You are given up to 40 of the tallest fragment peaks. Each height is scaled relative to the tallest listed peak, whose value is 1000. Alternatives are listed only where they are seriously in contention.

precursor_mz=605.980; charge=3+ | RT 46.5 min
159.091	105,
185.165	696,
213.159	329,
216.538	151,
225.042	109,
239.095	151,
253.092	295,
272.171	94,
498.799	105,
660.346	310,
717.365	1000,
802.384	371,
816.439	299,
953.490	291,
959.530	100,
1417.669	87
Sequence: IVSVGMFEHVGPPQYR
Confidence in the match: strong
Elemental formula: C83H126N22O22S | Monoisotopic mass: 1814.9138 Da
Assignments:
185.165 → a(2)
213.159 → b(2)
660.346 → y(5)
717.365 → y(6)
802.384 → y(14)^2
816.439 → y(7)
953.490 → y(8)
1417.669 → y(12)

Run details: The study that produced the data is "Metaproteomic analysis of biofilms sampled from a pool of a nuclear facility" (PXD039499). Recorded for this sample: organism: biofilm bacterial community (Sphingomonas, Caulobacter, Acidovorax); material: biofilm scraped from pool wall; setting: storage pool for radioactive materials in a nuclear facility. The digest was prepared with trypsin. Mass spectrometer used: Q Exactive HF.